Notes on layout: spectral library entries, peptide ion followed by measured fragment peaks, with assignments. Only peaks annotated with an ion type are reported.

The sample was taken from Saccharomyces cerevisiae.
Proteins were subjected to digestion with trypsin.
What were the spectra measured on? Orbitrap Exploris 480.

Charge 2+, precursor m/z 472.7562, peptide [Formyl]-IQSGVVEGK
101.071(381) = Imm-Q, 114.092(830) = a1, 129.102(464) = y1-H2O, 130.086(180) = y1-NH3, 142.086(480) = b1, 147.112(191) = y1, 204.134(943) = y2, 242.150(126) = a2, 252.135(119) = b2-H2O, 270.146(772) = b2
315.167(508) = y3-H2O, 333.178(498) = y3, 393.209(123) = y8-H2O(2+), 396.187(303) = b4-H2O, 414.198(145) = b4, 432.244(526) = y4, 495.255(147) = b5-H2O, 588.333(547) = y6, 675.368(999) = y7, 786.405(170) = y8-NH3
Estimated confidence: probable